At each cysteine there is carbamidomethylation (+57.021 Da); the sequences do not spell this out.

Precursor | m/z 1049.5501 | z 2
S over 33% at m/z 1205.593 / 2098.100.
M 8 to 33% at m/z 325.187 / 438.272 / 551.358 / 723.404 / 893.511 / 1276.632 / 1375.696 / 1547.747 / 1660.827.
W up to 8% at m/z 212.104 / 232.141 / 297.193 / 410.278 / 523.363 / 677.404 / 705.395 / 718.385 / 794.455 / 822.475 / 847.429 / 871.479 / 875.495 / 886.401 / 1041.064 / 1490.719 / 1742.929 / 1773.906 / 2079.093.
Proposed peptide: PGGLLLGDVAPNFEANTTVGR
Reliability: 99%
Formula: C92H148N26O30
Bond coverage: 11 of 20
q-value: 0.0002
Source protein: Peroxiredoxin-6 (PRDX6, P30041)
Position in protein: 2-22
Measured neutral mass: 2097.086 Da
Peak identities: 2098.10 = parent, 1205.59 = y11, 1547.75 = y15, 1276.63 = y12, 438.27 = b5, 1660.83 = y16, 893.51 = b10, 551.36 = b6, 723.40 = b8, 325.19 = b4, 1375.70 = y13, 822.48 = b9, 297.19 = a4, 410.28 = a5, 232.14 = y2, 523.36 = a6, 1490.72 = y14, 212.10 = b3, 718.39 = y7, 705.40 = b8-H2O, 1773.91 = y17, 847.43 = y8, 875.50 = b10-H2O

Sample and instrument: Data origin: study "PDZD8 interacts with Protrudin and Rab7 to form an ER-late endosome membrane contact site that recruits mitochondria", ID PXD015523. Source species: Homo sapiens. Experimental condition: strain: HCT116; material: cells; treatment: DSP crosslinking; extract: immunoprecipitation, on-bead tryptic digest. Enzyme used for proteolysis: trypsin. These spectra were measured on Q Exactive Plus. Processing: isotope clusters collapsed and converted to charge 1; other peaks left as measured.